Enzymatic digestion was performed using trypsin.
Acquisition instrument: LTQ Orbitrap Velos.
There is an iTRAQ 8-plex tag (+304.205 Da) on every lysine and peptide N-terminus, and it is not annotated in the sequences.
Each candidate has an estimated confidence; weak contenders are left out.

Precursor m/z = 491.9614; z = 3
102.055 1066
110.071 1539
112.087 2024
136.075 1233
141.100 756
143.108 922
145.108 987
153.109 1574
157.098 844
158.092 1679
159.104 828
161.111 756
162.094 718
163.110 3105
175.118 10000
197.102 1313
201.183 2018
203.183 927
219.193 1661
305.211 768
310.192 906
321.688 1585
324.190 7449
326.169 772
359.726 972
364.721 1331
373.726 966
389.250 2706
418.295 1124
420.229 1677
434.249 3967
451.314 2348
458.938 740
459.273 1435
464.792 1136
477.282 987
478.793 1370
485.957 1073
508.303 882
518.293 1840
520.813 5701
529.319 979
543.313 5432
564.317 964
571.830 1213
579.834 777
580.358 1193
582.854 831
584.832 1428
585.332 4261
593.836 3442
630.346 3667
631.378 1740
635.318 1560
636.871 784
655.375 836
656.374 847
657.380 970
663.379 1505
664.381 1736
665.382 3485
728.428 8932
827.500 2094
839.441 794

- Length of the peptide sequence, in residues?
  It has 10 residues.

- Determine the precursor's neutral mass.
  The neutral mass is 1472.862 Da, from (m/z − 1.00728) × 3.

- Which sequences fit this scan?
  EGRVPLQ[Deamidated]TLR - 99%

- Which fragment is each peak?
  {"175.118": "y1", "389.250": "y3", "518.293": "y4", "631.378": "y5", "728.428": "y6", "364.721": "y6^2", "827.500": "y7", "520.813": "y9^2", "434.249": "b1", "324.190": "b3^2", "373.726": "b4^2", "478.793": "b6^2", "543.313": "b7^2", "593.836": "b8^2", "158.092": "y1-NH3", "630.346": "b3-NH3", "584.832": "b8-H2O^2", "585.332": "b8-NH3^2", "485.957": "p-H2O^3", "102.055": "imm(E)", "112.087": "imm(R-NH3)", "305.211": "whole tag"}

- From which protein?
  Small ribosomal subunit protein uS3c (rps3, A0T0I5), residues 174 to 183.

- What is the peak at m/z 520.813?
  m/z 520.813 is due to y9^2, that is, the last 9 residues (GRVPLQTLR), charge 2+.

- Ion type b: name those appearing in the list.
  b1, b3, b4, b6, b7 and b8.